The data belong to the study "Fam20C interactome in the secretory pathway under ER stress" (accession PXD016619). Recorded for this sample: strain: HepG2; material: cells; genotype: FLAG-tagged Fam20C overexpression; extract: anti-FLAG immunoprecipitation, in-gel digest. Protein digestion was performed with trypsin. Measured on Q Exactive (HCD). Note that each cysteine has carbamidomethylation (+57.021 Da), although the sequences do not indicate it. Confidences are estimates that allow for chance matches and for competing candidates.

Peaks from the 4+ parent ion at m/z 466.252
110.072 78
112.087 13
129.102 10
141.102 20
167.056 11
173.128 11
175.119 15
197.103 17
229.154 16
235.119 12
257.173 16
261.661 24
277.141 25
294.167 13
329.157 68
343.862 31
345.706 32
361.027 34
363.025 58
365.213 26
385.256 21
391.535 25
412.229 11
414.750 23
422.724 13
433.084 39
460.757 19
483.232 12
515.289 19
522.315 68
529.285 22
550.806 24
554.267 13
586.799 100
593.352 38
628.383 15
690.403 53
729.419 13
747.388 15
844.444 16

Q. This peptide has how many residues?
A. 17 residues.

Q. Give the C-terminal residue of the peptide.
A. Leucine or isoleucine (L/I)

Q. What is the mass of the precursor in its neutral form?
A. By the relation M = (m/z − 1.00728) × 4, M is 1860.979 Da.

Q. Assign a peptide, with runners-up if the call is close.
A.
* GRDPGALRPHDPAHRPL (0.99)

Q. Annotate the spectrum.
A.
110.072 H immonium
112.087 R-NH3 immonium
197.103 b2-NH3
229.154 y2
235.119 internal PH
261.661 y4²⁺
294.167 internal HR
329.157 b3
345.706 y6²⁺
385.256 y3
391.535 b11³⁺
412.229 b8²⁺
460.757 b9²⁺
483.232 b5
522.315 y4
529.285 b10²⁺
554.267 b6
586.799 b11²⁺
593.352 y5
690.403 y6

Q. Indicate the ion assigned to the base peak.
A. The ion b11²⁺ accounts for m/z 586.799: the first 11 residues (GRDPGALRPHD), charge 2+.